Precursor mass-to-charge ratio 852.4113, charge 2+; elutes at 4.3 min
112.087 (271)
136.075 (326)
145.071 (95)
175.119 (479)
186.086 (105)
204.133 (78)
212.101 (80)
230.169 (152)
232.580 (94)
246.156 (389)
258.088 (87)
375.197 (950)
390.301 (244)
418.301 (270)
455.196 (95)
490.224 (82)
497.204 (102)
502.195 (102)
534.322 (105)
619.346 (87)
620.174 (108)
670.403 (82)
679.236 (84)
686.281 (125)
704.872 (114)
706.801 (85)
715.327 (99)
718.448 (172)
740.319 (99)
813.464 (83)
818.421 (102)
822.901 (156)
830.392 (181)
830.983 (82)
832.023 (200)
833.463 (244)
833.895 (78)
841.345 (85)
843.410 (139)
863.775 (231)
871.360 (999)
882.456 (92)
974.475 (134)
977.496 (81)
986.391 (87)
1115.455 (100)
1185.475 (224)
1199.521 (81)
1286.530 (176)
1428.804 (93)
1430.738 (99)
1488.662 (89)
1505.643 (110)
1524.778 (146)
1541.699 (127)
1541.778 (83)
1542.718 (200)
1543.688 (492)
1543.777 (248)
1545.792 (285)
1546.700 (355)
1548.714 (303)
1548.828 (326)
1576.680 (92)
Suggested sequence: [TMTpro]-LTAQDMSYDEAR, probability 0.99
Modifications: a TMTpro tag on the N-terminus
Chemical formula: C65[13C]7H115N17[15N]2O26S
Monoisotopic mass: 1702.8157 Da
Mass error: -4.5 ppm
Backbone bonds with an ion: 9 of 11
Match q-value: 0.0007
Residues whose order the peaks leave open: A3-Q4, S7-Y8
Fragment ions: y7 = 871.360 | y3 = 375.197 | y1 = 175.119 | y2 = 246.156 | immonium Y = 136.075 | immonium R-NH3 = 112.087 | b1 = 418.301 | a1 = 390.301 | b5 = 833.463 | y10 = 1185.475 | y11 = 1286.530 | b4 = 718.448 | p-H2O²⁺ = 843.410 | y6 = 740.319 | y8 = 986.391 | y4 = 490.224

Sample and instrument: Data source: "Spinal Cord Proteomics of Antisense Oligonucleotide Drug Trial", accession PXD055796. Taxon: Homo sapiens. Sample details: run type: fraction series; material: spinal cord tissue; extract: high-pH reversed-phase peptide fraction; fraction: 49. The digest was prepared with trypsin. The mass spectrometer used was Orbitrap Astral, with HCD as the fragmentation method.